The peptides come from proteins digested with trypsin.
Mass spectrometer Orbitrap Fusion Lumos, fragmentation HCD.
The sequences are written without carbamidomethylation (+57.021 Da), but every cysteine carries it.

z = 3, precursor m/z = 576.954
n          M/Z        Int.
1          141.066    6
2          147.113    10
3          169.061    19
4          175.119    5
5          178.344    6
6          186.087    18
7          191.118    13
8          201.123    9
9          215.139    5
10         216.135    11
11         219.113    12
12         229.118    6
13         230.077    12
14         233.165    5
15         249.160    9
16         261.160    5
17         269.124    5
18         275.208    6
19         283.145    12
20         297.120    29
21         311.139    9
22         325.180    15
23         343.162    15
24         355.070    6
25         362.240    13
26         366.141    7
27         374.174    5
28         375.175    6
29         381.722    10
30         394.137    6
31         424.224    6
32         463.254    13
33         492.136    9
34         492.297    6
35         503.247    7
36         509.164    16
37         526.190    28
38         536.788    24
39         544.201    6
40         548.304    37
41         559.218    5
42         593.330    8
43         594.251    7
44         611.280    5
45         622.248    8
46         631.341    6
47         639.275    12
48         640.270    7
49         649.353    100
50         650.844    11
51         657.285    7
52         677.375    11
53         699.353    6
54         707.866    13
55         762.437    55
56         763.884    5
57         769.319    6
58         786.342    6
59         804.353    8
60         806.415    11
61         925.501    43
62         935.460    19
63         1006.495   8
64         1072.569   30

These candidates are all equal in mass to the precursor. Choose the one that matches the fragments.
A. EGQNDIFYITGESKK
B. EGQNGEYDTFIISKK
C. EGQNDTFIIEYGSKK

A = EGQNDIFYITGESKK.

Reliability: confident
Annotated peaks: 147.113 (y1), 275.208 (y2), 362.240 (y3), 548.304 (y5), 649.353 (y6), 325.180 (y6++), 762.437 (y7), 381.722 (y7++), 925.501 (y8), 463.254 (y8++), 1072.569 (y9), 536.788 (y9++), 593.330 (y10++), 650.844 (y11++), 707.866 (y12++), 544.201 (b5), 657.285 (b6), 804.353 (b7), 631.341 (y6-H2O), 699.353 (y12-NH3++), 169.061 (b2-H2O), 297.120 (b3-H2O), 526.190 (b5-H2O), 639.275 (b6-H2O), 786.342 (b7-H2O), 186.087 (int. GQ), 201.123 (int. DI-CO), 215.139 (int. IT), 216.135 (int. SK), 229.118 (int. DI), 230.077 (int. ND), 233.165 (int. IF-CO), 261.160 (int. IF), 283.145 (int. FY-CO), 311.139 (int. FY), 343.162 (int. NDI), 424.224 (int. IFY)